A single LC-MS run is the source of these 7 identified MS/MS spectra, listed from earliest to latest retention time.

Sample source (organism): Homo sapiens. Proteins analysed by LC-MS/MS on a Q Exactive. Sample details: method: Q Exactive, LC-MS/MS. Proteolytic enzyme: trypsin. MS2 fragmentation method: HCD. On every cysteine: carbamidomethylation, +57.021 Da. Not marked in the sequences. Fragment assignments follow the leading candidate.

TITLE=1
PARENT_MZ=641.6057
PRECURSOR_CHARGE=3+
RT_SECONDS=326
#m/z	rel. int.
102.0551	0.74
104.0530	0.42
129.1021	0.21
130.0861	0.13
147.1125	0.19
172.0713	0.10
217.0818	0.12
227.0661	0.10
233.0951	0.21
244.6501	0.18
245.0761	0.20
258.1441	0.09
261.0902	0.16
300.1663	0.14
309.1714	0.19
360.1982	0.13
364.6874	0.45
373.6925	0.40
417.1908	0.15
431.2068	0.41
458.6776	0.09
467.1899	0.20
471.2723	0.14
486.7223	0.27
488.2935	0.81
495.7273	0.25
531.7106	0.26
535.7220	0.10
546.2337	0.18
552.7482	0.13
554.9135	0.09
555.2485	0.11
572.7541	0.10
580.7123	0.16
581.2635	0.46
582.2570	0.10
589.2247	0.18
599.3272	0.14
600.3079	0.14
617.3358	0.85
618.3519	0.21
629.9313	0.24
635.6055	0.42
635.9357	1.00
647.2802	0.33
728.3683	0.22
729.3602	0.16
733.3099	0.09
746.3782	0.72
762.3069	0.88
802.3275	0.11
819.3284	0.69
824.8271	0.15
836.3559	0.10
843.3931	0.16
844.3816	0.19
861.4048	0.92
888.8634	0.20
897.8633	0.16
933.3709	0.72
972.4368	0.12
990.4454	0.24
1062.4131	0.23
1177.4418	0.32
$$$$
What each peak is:
m/z 635.9357: precursor-17^3
m/z 861.4048: y_7
m/z 762.3069: b_6
m/z 617.3358: y_5
m/z 488.2935: y_4
m/z 102.0551: immonium E
m/z 933.3709: b_8
m/z 746.3782: y_6
m/z 819.3284: b_7
m/z 581.2635: y_10^2
m/z 364.6874: y_6-18^2
m/z 104.0530: immonium M
m/z 635.6055: precursor-18^3
m/z 431.2068: y_7^2
m/z 373.6925: y_6^2
m/z 647.2802: b_5
m/z 1177.4418: b_10
m/z 486.7223: y_8-18^2
m/z 531.7106: b_9^2
m/z 495.7273: y_8^2
m/z 990.4454: y_8
m/z 1062.4131: b_9
m/z 728.3683: y_6-18
m/z 233.0951: a_2
m/z 129.1021: y_1-18
m/z 245.0761: internal ED
m/z 888.8634: b_15^2
m/z 467.1899: b_8^2
m/z 309.1714: y_5^2
m/z 147.1125: y_1
m/z 844.3816: y_7-17
m/z 244.6501: y_4^2
m/z 589.2247: b_10^2
m/z 546.2337: b_4
m/z 843.3931: y_7-18
m/z 261.0902: b_2
m/z 580.7123: b_10-17^2
m/z 417.1908: b_3
m/z 824.8271: b_14^2
m/z 599.3272: y_5-18
m/z 300.1663: y_5-18^2
m/z 600.3079: y_5-17
m/z 552.7482: y_9^2
m/z 130.0861: y_1-17
m/z 972.4368: y_8-18
m/z 217.0818: internal TN(+0.98)
m/z 555.2485: y_14^3 iso1
m/z 227.0661: internal ED-18
m/z 172.0713: internal GN
m/z 258.1441: y_2-17
m/z 458.6776: b_8-17^2
m/z 554.9135: y_14^3
Proposed peptide: MERETN(+0.98)GNEDEEGRQK, 0.90
Formula: C73H119N25O34S | Matched intensity: 91% | Protein match: Probable ATP-dependent RNA helicase DDX23 (DDX23, Q9BUQ8)

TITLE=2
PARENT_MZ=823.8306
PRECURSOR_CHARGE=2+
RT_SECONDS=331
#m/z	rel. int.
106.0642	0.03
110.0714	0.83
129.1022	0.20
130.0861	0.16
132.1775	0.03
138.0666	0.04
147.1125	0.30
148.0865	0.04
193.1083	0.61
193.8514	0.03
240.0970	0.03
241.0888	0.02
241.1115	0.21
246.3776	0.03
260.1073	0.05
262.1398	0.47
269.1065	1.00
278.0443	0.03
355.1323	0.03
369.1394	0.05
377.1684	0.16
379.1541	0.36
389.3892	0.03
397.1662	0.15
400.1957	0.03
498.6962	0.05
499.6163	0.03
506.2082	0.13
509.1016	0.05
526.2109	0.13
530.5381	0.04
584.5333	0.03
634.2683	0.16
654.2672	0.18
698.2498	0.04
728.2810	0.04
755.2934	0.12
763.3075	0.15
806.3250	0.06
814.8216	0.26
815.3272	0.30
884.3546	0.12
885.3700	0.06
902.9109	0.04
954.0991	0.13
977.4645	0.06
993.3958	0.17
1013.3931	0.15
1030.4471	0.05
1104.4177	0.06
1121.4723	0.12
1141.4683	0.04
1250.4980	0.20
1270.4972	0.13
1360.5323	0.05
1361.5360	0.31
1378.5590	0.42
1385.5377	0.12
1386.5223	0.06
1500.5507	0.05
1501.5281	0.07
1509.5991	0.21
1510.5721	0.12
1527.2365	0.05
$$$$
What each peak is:
m/z 269.1065: b_2
m/z 110.0714: immonium H
m/z 262.1398: y_2
m/z 1378.5590: y_11
m/z 379.1541: b_3-18
m/z 1361.5360: y_11-17
m/z 147.1125: y_1
m/z 815.3272: precursor-17^2
m/z 814.8216: precursor-18^2
m/z 241.1115: a_2
m/z 1509.5991: y_12
m/z 1250.4980: y_10
m/z 129.1022: y_1-18
m/z 654.2672: b_5
m/z 993.3958: y_8
m/z 130.0861: y_1-17
m/z 377.1684: y_3
m/z 634.2683: y_5
m/z 1013.3931: b_8
m/z 397.1662: b_3
m/z 763.3075: y_6
m/z 526.2109: b_4
m/z 1270.4972: b_10
m/z 506.2082: y_4
m/z 1121.4723: y_9
m/z 884.3546: b_7
m/z 1385.5377: b_11
m/z 755.2934: y_12^2
m/z 1104.4177: y_9-17
m/z 1360.5323: y_11-18
m/z 498.6962: b_8-17^2
m/z 1500.5507: b_12
m/z 260.1073: internal MQ
m/z 1141.4683: b_9
Proposed peptide: HMQEQTEEQEDDK, 0.99
Formula: C64H99N19O30S | Matched intensity: 79% | Protein match: Midasin (MDN1, Q9NU22)

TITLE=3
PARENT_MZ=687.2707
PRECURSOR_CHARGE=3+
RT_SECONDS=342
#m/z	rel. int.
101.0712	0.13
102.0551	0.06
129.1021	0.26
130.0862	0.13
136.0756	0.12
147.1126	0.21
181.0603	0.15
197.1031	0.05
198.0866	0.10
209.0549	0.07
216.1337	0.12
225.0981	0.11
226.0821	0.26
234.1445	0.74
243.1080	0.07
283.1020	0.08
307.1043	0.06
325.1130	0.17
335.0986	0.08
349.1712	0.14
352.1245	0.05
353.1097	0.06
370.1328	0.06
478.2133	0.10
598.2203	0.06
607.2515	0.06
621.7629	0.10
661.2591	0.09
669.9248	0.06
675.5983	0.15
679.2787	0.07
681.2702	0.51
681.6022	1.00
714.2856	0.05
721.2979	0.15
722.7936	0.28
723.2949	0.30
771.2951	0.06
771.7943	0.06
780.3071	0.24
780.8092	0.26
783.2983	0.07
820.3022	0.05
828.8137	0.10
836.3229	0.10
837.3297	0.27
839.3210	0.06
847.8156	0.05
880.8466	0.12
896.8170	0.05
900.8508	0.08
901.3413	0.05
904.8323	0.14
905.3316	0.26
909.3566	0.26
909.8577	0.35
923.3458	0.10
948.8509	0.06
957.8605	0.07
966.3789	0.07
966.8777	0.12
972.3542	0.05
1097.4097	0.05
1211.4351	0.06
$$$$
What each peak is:
m/z 681.6022: precursor-17^3
m/z 234.1445: y_2
m/z 681.2702: precursor-18^3
m/z 909.8577: y_16^2 iso1
m/z 723.2949: y_12^2 iso1
m/z 722.7936: y_12^2
m/z 837.3297: y_14^2
m/z 129.1021: y_1-18
m/z 905.3316: b_16-18^2 iso1
m/z 780.8092: y_13^2 iso1
m/z 909.3566: y_16^2
m/z 226.0821: b_2-17
m/z 780.3071: y_13^2
m/z 147.1126: y_1
m/z 721.2979: y_6
m/z 349.1712: y_3
m/z 904.8323: b_16-18^2
m/z 101.0712: a_1
m/z 130.0862: y_1-17
m/z 966.8777: y_17^2 iso1
m/z 136.0756: immonium Y
m/z 880.8466: y_15^2
m/z 216.1337: y_2-18
m/z 225.0981: b_2-18
m/z 621.7629: y_10^2
m/z 478.2133: y_4
m/z 828.8137: y_14-17^2
m/z 836.3229: y_7
m/z 661.2591: b_12-18^2
m/z 283.1020: b_3-17
m/z 900.8508: y_16-17^2
m/z 966.3789: y_17^2
m/z 243.1080: b_2
m/z 957.8605: y_17-17^2
m/z 679.2787: y_11^2
m/z 771.7943: y_13-17^2
m/z 607.2515: y_5
m/z 370.1328: b_4-17
m/z 598.2203: b_6-18
m/z 771.2951: y_13-18^2
m/z 102.0551: immonium E
m/z 847.8156: b_15-17^2
m/z 714.2856: y_12-17^2
Proposed peptide: QNGSNDSDRYSDNEEDSK, 0.90
Formula: C78H118N26O40 | Matched intensity: 83% | Protein match: Lamina-associated polypeptide 2, isoforms beta/gamma (TMPO, P42167)

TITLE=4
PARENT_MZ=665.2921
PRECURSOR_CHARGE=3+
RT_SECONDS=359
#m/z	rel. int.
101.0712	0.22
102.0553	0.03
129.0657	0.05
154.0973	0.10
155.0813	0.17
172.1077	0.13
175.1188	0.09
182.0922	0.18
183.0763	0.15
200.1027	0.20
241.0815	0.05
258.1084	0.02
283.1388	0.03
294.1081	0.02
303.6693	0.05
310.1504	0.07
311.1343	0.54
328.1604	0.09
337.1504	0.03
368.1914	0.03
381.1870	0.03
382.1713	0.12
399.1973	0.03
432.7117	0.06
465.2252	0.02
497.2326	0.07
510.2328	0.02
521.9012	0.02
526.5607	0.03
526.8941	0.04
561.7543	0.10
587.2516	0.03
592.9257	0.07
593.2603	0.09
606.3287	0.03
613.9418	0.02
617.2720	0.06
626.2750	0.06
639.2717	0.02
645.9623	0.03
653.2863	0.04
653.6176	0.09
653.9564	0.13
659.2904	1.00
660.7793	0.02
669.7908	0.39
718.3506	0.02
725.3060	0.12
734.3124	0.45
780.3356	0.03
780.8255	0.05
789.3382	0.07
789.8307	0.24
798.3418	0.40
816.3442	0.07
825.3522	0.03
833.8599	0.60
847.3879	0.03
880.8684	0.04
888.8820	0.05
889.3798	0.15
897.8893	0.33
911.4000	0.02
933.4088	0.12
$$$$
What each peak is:
m/z 659.2904: precursor-18^3
m/z 833.8599: y_14^2
m/z 311.1343: b_3-17
m/z 734.3124: y_12^2
m/z 798.3418: y_13^2
m/z 669.7908: y_11^2
m/z 897.8893: y_15^2
m/z 789.8307: y_13-17^2
m/z 101.0712: a_1
m/z 200.1027: b_2
m/z 182.0922: b_2-18
m/z 889.3798: y_15-17^2
m/z 183.0763: b_2-17
m/z 172.1077: a_2
m/z 933.4088: y_16^2
m/z 382.1713: b_4-17
m/z 725.3060: y_12-18^2
m/z 561.7543: y_9^2
m/z 175.1188: y_1
m/z 328.1604: b_3
m/z 816.3442: b_14^2
m/z 497.2326: y_8^2
m/z 789.3382: y_13-18^2
m/z 310.1504: b_3-18
m/z 626.2750: y_10^2
m/z 617.2720: y_10-18^2
m/z 432.7117: y_7^2
m/z 888.8820: y_15-18^2
m/z 303.6693: y_5^2
m/z 825.3522: y_14-17^2
m/z 102.0553: immonium E
m/z 381.1870: b_4-18
m/z 606.3287: y_5
m/z 399.1973: b_4
m/z 368.1914: y_6^2
m/z 847.3879: y_7-17
m/z 258.1084: internal QE
m/z 660.7793: y_11-18^2
m/z 718.3506: y_6-17
m/z 639.2717: b_6-17
m/z 510.2328: b_5-17
Proposed peptide: QAQAQESEEEEESRSTR, 0.99
Formula: C76H124N26O37 | Matched intensity: 84% | Protein match: DnaJ homolog subfamily C member 17 (DNAJC17, Q9NVM6)

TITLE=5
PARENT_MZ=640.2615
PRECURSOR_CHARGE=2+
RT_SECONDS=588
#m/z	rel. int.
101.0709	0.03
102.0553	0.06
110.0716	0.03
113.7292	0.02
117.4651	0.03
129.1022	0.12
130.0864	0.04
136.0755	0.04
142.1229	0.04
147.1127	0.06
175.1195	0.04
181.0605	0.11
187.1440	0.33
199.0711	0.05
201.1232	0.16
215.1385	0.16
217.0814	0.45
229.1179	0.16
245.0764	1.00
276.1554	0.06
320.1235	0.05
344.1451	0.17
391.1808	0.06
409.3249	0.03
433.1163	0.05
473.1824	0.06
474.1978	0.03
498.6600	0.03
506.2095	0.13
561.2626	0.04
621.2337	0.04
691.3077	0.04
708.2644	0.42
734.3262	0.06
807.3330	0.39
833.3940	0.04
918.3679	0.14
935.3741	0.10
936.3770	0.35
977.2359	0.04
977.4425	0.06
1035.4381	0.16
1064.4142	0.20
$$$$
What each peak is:
m/z 245.0764: b_2
m/z 217.0814: a_2
m/z 708.2644: y_6
m/z 807.3330: y_7
m/z 936.3770: y_8
m/z 344.1451: b_3
m/z 229.1179: internal EV
m/z 1035.4381: y_9
m/z 201.1232: internal EV-28
m/z 918.3679: y_8-18
m/z 506.2095: y_4
m/z 129.1022: y_1-18
m/z 276.1554: y_2
m/z 391.1808: y_3
m/z 473.1824: b_4
m/z 102.0553: immonium E
m/z 147.1127: y_1
m/z 433.1163: internal SDDD
m/z 130.0864: y_1-17
m/z 621.2337: y_5
Proposed peptide: DEVEVSDDDEK, 0.99
Formula: C50H78N12O27 | Matched intensity: 72% | Protein match: Myosin light chain kinase, smooth muscle (MYLK, Q15746)

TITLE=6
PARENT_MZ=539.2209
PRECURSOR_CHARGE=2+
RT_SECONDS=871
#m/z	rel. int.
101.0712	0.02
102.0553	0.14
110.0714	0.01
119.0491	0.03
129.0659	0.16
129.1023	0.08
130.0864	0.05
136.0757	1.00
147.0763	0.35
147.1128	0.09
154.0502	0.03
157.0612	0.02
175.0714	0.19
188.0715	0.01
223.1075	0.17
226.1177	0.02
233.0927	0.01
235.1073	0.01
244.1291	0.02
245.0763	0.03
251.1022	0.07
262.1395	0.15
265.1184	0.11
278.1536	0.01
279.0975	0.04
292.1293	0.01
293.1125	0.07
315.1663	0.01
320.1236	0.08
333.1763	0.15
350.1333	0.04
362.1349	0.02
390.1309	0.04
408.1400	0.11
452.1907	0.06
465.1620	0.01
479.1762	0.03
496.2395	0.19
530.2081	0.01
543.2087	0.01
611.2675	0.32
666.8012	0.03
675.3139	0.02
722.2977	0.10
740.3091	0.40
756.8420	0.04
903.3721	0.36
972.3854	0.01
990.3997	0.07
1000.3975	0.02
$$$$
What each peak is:
m/z 136.0757: immonium Y
m/z 740.3091: y_6
m/z 903.3721: y_7
m/z 147.0763: a_2
m/z 611.2675: y_5
m/z 496.2395: y_4
m/z 175.0714: b_2
m/z 223.1075: internal SY-28
m/z 262.1395: y_2
m/z 333.1763: y_3
m/z 102.0553: immonium E
m/z 408.1400: internal YED
m/z 265.1184: internal YE-28
m/z 722.2977: y_6-18
m/z 147.1128: y_1
m/z 129.1023: y_1-18
m/z 320.1236: b_3-18
m/z 251.1022: internal SY
m/z 293.1125: internal YE
m/z 990.3997: y_8
m/z 452.1907: y_7^2
m/z 130.0864: y_1-17
m/z 390.1309: internal YED-18
m/z 279.0975: internal DY
m/z 350.1333: internal DYA
m/z 479.1762: internal EDYA
m/z 245.0763: internal ED
m/z 157.0612: b_2-18
m/z 244.1291: y_2-18
m/z 972.3854: y_8-18
m/z 235.1073: internal YA
m/z 465.1620: internal DYAD
m/z 315.1663: y_3-18
m/z 233.0927: internal SY-18
Proposed peptide: SSYEDYADK, 0.99
Formula: C46H64N10O20 | Matched intensity: 91% | Protein match: Bromodomain-containing protein 9 (BRD9, Q9H8M2)

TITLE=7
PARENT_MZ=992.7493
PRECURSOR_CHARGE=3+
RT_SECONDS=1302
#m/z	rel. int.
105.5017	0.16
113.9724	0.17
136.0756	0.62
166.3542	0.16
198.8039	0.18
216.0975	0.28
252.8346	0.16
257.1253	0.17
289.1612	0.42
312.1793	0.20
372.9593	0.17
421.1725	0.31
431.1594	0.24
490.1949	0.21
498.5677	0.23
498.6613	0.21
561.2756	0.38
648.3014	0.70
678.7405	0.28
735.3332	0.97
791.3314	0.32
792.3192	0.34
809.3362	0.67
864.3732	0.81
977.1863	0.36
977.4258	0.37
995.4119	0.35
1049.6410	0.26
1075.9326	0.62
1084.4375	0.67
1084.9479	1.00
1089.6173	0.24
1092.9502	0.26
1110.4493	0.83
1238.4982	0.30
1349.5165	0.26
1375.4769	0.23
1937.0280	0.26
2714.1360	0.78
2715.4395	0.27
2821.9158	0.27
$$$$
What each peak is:
m/z 1084.9479: y_20^2 iso1
m/z 735.3332: y_8
m/z 1110.4493: y_11
m/z 864.3732: y_9
m/z 648.3014: y_7
m/z 1084.4375: y_20^2
m/z 809.3362: b_7
m/z 136.0756: immonium Y
m/z 1075.9326: y_20-17^2
m/z 289.1612: y_3
m/z 561.2756: y_6
m/z 995.4119: y_10
m/z 792.3192: b_7-17
m/z 791.3314: b_7-18
m/z 1238.4982: y_12
m/z 216.0975: b_2
m/z 1349.5165: y_13-17
Proposed peptide: QSSYSQQPYNNQGQQQN(+0.98)MESSGSQGGR, 0.90
Formula: C117H178N40O50S | Matched intensity: 61% | Protein match: TATA-binding protein-associated factor 2N (TAF15, Q92804)